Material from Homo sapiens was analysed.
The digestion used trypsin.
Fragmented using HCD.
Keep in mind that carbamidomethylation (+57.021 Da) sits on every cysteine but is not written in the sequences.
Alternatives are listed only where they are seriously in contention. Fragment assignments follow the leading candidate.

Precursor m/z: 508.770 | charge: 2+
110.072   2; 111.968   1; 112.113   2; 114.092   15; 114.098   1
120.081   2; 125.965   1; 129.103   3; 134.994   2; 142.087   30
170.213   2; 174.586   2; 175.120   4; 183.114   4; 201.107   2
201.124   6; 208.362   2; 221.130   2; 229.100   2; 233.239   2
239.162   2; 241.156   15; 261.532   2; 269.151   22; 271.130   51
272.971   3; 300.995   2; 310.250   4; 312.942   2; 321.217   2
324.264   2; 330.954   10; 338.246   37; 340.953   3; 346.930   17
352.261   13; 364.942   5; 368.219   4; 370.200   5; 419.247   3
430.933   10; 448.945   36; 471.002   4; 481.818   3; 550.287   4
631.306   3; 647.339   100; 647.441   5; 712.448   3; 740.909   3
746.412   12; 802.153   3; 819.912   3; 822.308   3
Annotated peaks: 175.120 -> y1+ +R, 419.247 -> y3+ +ML, 550.287 -> y4+ +M, 647.339 -> y5+ +P, 746.412 -> y6+ +V, 142.087 -> b1+ +(+42.01)-V, 271.130 -> b2+ +E, 370.200 -> b3+ +V, 114.092 -> a1+, 201.107 -> PM-CO internal, 229.100 -> PM internal
Top hit: (+42.01)-VEVPMMLR
How sure: very high
Chemical formula: C44H77N11O12S2
Monoisotopic mass: 1015.5195 Da
Intensity explained: 47%
Cleavages seen: 6 of 7
Residues the ladder does not order: M6-L7